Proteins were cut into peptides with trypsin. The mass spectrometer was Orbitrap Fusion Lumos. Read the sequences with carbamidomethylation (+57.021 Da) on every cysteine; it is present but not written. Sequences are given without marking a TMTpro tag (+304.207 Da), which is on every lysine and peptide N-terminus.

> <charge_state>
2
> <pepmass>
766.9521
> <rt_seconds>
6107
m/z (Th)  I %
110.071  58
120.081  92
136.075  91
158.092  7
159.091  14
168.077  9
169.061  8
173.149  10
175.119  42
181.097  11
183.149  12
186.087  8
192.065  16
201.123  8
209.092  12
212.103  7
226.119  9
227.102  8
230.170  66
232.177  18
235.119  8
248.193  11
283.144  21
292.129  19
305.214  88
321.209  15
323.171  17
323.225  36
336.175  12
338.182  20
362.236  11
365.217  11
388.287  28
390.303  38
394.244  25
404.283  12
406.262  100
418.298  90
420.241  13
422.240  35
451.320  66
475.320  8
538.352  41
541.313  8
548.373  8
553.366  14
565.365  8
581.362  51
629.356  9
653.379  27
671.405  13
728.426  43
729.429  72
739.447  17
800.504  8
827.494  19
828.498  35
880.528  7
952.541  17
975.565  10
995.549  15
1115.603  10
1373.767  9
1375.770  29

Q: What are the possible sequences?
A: LYWLDSK
Match confidence: 0.95

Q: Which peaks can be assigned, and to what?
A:
  451.320 y1
  538.352 y2
  653.379 y3
  952.541 y5
  1115.603 y6
  418.298 b1
  581.362 b2
  880.528 b4
  995.549 b5
  390.303 a1
  553.366 a2
  739.447 a3
  136.075 imm. Y
  159.091 imm. W
  305.214 intact tag

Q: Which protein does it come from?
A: Very low-density lipoprotein receptor (Vldlr, P98156), residues 614 to 620.

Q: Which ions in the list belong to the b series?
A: b1, b2, b4 and b5.

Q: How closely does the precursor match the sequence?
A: The calculated value is m/z 766.9521, and the resulting error is +0.1 ppm.